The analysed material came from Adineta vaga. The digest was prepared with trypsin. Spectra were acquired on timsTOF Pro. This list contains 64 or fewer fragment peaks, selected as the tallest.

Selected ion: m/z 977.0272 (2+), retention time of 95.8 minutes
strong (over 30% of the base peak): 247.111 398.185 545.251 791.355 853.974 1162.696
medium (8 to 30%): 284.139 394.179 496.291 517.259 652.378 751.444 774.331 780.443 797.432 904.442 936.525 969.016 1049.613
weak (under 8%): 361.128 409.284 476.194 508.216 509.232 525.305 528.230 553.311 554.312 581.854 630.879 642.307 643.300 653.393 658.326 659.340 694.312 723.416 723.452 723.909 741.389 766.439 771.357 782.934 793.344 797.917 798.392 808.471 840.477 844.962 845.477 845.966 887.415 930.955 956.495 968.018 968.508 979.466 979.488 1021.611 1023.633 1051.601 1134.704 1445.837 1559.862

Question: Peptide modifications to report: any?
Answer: No.

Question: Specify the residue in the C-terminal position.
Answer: M, that is, methionine.

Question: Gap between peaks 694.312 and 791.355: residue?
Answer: The observed gap, 97.043, agrees with the residue mass of proline (P), 97.053.

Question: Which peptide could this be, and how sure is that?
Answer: REPIGVVGQIIPWNFPM
Estimated confidence: very high

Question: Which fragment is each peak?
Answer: 247.111 y2, 284.139 internal-PW, 394.179 y3, 398.185 internal-PWN, 496.291 b4, 508.216 y4, 525.305 b10^2, 545.251 internal-PWNF, 553.311 b5, 581.854 b11^2, 642.307 internal-PWNFP, 652.378 b6, 694.312 y5, 723.416 b13^2, 723.452 a7, 751.444 b7, 774.331 y6-NH3, 780.443 b14^2, 791.355 y6, 808.471 b8, 844.962 b15-H2O^2, 853.974 b15^2, 887.415 y7-NH3, 904.442 y7, 936.525 b9, 968.018 precursor-H2O^2, 968.508 precursor-NH3^2, 969.016 precursor-NH3^2 M+1, 1021.611 a10, 1049.613 b10, 1134.704 a11, 1162.696 b11, 1445.837 b13, 1559.862 b14

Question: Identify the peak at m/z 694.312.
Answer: m/z 694.312 is identified as y5, representing the last 5 residues (WNFPM), charge 1+.

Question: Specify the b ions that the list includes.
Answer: b4, b5, b6, b7, b8, b9, b10, b11, b13, b14 and b15.

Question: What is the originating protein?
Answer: Aldehyde dehydrogenase domain-containing protein (XAT740_LOCUS40638, A0A815UMY7, Adineta ricciae), residues 176 to 192 (not unique: other genes encoding it, 1).

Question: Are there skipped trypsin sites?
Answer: Missed cleavages: 1; C-terminal to R1.